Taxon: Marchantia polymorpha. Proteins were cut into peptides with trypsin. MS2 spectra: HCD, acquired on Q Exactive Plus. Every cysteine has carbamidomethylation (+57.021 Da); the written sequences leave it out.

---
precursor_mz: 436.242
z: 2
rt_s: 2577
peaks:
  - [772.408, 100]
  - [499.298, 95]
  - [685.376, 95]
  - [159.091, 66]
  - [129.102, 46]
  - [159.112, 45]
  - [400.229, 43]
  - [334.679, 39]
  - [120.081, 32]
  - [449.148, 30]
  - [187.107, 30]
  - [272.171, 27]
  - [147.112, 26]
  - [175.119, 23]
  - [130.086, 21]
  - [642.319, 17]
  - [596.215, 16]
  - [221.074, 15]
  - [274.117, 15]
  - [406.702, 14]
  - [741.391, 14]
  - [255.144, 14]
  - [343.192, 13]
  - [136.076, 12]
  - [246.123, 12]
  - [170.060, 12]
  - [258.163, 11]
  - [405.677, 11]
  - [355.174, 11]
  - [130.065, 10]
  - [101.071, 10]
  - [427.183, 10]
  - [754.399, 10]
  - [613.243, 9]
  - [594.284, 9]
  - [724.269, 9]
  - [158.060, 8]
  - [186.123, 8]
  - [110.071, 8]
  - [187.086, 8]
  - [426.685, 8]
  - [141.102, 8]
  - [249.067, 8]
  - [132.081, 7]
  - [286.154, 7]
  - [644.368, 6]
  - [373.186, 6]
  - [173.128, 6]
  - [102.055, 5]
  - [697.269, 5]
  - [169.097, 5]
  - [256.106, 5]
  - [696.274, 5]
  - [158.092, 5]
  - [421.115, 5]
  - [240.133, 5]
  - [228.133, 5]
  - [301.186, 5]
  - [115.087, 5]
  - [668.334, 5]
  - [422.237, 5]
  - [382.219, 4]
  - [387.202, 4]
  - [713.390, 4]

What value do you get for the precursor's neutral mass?
870.469 Da, the result of (m/z minus 1.00728) times 2.

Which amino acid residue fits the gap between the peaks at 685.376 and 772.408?
gap=87.032; residue=serine (S); residue mass=87.032

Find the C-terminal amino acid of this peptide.
Arginine (R).

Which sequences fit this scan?
1) VSWVQPR: 99%

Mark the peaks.
175.119: y1
272.171: y2
400.229: y3
499.298: y4
685.376: y5
343.192: y5(2+)
772.408: y6
187.107: b2
373.186: b3
158.092: y1-NH3
255.144: y2-NH3
382.219: y3-H2O
334.679: y5-NH3(2+)
754.399: y6-H2O
169.097: b2-H2O
355.174: b3-H2O
159.112: a2
228.133: int(VQ)
246.123: int(SW-CO)
256.106: int(SW-H2O)
274.117: int(SW)
286.154: int(WV)
101.071: Q immonium
159.091: W immonium

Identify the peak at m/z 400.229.
The ion y3 accounts for m/z 400.229: the last 3 residues (QPR), charge 1+.

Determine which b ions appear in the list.
b2 and b3.